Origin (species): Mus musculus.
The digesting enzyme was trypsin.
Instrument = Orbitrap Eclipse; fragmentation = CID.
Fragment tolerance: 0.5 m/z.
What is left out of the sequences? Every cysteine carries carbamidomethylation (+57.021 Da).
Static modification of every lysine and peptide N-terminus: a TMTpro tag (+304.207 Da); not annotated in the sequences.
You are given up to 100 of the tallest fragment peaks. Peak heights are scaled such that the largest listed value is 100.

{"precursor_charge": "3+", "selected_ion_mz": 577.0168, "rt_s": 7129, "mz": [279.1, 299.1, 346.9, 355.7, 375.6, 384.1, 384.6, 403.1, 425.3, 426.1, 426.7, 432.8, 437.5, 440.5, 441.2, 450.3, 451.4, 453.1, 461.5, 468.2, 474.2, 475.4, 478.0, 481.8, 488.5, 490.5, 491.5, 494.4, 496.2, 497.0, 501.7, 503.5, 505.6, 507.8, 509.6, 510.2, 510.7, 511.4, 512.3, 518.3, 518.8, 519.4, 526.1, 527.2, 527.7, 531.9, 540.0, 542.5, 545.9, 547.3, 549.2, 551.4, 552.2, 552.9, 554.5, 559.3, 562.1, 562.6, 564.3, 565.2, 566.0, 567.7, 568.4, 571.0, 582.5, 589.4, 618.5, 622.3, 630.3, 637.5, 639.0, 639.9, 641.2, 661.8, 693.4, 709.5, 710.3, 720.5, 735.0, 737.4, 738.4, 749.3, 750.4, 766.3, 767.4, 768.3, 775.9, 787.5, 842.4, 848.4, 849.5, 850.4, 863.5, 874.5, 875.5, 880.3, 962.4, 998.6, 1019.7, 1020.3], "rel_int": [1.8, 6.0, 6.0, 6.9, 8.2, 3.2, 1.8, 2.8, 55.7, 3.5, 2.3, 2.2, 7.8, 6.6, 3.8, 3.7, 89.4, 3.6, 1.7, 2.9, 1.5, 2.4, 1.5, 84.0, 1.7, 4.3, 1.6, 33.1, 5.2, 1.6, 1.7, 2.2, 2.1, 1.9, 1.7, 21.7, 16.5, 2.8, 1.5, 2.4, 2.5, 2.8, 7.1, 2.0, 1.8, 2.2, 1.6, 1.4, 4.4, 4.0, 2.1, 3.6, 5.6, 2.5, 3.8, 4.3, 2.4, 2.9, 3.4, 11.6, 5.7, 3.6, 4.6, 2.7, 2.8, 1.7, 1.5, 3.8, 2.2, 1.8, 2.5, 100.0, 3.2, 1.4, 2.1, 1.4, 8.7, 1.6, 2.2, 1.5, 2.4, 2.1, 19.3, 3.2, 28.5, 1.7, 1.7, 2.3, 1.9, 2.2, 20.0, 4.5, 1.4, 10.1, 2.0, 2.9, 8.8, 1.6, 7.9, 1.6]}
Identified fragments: 425.3 (b5++), 451.4 (y1), 475.4 (b2), 481.8 (b6++), 510.2 (b7++), 565.2 (y2-NH3 or b8-H2O++), 622.3 (b3), 639.9 (b9++), 710.3 (y3), 750.4 (b4), 767.4 (y4), 768.3 (y4 13C), 849.5 (b5), 850.4 (b5 13C), 962.4 (b6)
Peptide call: GIFQVLGQMK - 99%
Molecular formula: C67[13C]14H135N15[15N]4O19S; Calculated mass: 1728.0253 Da; Error: +1.9 ppm; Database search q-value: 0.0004; Protein match: T-complex protein 11 (Tcp11, Q01755); Residues: 258-267; Taxon: Mus musculus; Order taken from the database: G1-I2, Q8-M9